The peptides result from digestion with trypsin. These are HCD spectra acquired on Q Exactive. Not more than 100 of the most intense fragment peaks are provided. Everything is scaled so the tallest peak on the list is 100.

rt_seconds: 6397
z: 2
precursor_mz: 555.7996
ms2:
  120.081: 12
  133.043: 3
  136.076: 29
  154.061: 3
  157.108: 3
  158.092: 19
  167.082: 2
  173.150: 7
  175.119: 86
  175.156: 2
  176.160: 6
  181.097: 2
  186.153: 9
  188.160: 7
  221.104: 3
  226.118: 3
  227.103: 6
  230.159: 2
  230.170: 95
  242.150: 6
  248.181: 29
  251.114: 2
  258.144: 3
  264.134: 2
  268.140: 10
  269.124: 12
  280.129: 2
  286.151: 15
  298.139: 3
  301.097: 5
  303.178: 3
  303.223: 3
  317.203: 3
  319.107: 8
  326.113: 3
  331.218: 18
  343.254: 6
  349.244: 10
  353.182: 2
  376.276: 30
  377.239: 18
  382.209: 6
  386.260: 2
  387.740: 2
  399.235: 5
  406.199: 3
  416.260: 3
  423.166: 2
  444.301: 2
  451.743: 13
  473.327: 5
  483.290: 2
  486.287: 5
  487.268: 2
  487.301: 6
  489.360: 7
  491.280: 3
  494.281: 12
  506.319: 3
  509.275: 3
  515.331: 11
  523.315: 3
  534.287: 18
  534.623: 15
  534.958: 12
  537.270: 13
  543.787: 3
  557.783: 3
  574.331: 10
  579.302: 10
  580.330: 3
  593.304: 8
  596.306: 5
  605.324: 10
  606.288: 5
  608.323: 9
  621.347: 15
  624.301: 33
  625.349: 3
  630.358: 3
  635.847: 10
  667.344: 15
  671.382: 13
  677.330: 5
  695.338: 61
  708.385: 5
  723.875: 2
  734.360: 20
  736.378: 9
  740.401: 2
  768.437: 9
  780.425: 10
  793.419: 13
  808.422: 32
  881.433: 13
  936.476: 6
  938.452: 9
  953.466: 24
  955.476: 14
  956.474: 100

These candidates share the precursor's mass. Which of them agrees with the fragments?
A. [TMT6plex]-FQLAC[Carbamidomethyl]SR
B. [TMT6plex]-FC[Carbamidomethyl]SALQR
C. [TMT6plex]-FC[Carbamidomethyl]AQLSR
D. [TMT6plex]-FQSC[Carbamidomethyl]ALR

Best fit: B
Matched b and y ions: 4 for A, 12 for B, 7 for C and 4 for D.

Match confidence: 99%
Ion assignments:
| m/z | ion |
|---|---|
| 175.119 | y_1 |
| 303.178 | y_2 |
| 416.260 | y_3 |
| 487.301 | y_4 |
| 574.331 | y_5 |
| 734.360 | y_6 |
| 377.239 | b_1 |
| 537.270 | b_2 |
| 624.301 | b_3 |
| 695.338 | b_4 |
| 808.422 | b_5 |
| 936.476 | b_6 |
| 157.108 | y_1-H2O |
| 158.092 | y_1-NH3 |
| 286.151 | y_2-NH3 |
| 399.235 | y_3-NH3 |
| 606.288 | b_3-H2O |
| 677.330 | b_4-H2O |
| 349.244 | a_1 |
| 509.275 | a_2 |
| 596.306 | a_3 |
| 667.344 | a_4 |
| 780.425 | a_5 |
| 301.097 | internal-C[Carbamidomethyl]SA-H2O |
| 319.107 | internal-C[Carbamidomethyl]SA |
| 120.081 | Imm-F |
| 133.043 | Imm-C(cam) |
| 230.170 | tag ion |